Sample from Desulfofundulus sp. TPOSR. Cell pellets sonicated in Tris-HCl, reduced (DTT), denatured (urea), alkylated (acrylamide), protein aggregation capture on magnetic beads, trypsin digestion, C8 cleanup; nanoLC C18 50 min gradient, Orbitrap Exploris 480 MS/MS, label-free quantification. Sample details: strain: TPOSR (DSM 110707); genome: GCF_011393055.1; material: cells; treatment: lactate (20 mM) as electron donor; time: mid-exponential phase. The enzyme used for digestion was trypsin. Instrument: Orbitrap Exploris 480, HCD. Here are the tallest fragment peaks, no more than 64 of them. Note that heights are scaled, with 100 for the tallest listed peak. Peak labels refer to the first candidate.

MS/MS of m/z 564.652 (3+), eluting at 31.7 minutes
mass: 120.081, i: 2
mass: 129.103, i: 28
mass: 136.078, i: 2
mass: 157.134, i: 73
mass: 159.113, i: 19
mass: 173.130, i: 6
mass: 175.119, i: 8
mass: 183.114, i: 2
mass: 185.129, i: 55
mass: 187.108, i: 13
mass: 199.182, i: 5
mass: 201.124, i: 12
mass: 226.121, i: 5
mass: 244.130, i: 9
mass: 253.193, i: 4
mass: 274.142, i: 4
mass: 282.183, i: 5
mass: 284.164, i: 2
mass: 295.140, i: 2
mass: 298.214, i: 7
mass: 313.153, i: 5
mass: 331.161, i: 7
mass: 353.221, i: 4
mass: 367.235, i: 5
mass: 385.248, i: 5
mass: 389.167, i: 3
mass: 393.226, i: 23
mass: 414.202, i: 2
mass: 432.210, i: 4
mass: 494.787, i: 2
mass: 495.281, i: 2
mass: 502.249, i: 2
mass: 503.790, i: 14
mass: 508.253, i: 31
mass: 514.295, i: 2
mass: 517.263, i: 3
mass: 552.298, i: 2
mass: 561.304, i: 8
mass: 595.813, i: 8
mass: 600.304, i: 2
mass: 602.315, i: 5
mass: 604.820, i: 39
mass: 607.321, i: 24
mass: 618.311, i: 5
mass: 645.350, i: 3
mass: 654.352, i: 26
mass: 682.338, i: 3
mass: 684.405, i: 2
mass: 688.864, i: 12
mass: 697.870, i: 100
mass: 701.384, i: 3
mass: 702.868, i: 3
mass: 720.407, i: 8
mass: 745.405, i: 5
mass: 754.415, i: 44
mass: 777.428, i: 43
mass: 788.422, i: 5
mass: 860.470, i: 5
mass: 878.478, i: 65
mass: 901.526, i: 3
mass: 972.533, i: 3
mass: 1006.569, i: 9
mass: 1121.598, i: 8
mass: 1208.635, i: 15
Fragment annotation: 697.870 [y(13)++], 157.134 [a(2)+], 878.478 [y(8)+], 185.129 [b(2)+], 754.415 [y(14)++], 777.428 [y(7)+], 604.820 [y(11)++], 508.253 [y(4)+], 654.352 [y(12)++], 607.321 [y(5)+], 393.226 [y(3)+], 159.113 [internal-SV-CO], 1208.635 [y(11)+], 503.790 [y(9)++], 187.108 [internal-SV], 201.124 [internal-IS], 688.864 [y(13)-H2O++], 1006.569 [y(9)+], 244.130 [internal-DK], 1121.598 [y(10)+], 720.407 [y(6)+], 595.813 [y(11)-H2O++], 175.119 [y(1)+], 561.304 [y(10)++], 331.161 [internal-SDK], 298.214 [b(3)+], 173.130 [internal-IS-CO], 745.405 [y(14)-H2O++], 860.470 [y(8)-H2O+], 313.153 [internal-SDK-H2O], 385.248 [b(4)+], 367.235 [b(4)-H2O+], 432.210 [internal-SDKT], 274.142 [internal-SVS], 645.350 [y(12)-H2O++], 972.533 [b(10)+], 389.167 [internal-SVSD], 552.298 [y(10)-H2O++], 494.787 [y(9)-H2O++], 183.114 [internal-IS-H2O], 495.281 [y(9)-NH3++], 120.081 [imm F]
Candidates: {"ALISVSDKTGLVDFAR": "99%"}
Modifications: none | Elemental formula: C75H126N20O24 | Calculated mass: 1690.9254 Da | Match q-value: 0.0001 | Protein match: Bifunctional purine biosynthesis protein PurH (purH, A0A1M6IV41) | Protein positions: 3-18 | Neutral mass: 1690.934 Da | Stretches of unproven order: A1-L2, F14-A15